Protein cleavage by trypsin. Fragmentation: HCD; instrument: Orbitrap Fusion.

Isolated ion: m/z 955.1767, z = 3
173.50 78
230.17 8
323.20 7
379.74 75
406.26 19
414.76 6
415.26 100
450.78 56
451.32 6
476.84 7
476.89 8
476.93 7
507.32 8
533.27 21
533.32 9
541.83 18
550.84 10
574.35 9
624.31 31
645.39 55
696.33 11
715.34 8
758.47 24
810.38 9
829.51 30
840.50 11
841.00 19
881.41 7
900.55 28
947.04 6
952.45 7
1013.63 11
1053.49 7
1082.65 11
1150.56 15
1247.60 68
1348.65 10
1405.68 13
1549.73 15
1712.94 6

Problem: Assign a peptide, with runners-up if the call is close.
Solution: (tmtpro)-TPAALAALSLTGSGTPPTAANYPSSSR
Confidence: 0.99

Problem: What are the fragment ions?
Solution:
* 533.27 = y5
* 696.33 = y6
* 810.38 = y7
* 881.41 = y8
* 952.45 = y9
* 1053.49 = y10
* 1150.56 = y11
* 1247.60 = y12
* 624.31 = y12^2+
* 1348.65 = y13
* 1405.68 = y14
* 1549.73 = y16
* 406.26 = b1
* 574.35 = b3
* 645.39 = b4
* 758.47 = b5
* 829.51 = b6
* 900.55 = b7
* 1013.63 = b8
* 1082.65 = b9-18

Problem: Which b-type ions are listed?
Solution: b1, b3, b4, b5, b6, b7 and b8.

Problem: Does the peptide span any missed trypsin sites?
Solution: No site was missed.

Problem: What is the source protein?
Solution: Serine/arginine repetitive matrix protein 2 (Srrm2, Q8BTI8), residues 2254 to 2280.

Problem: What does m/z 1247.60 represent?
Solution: The annotation at m/z 1247.60 is y12, which stands for the last 12 residues (PPTAANYPSSSR), charge 1+.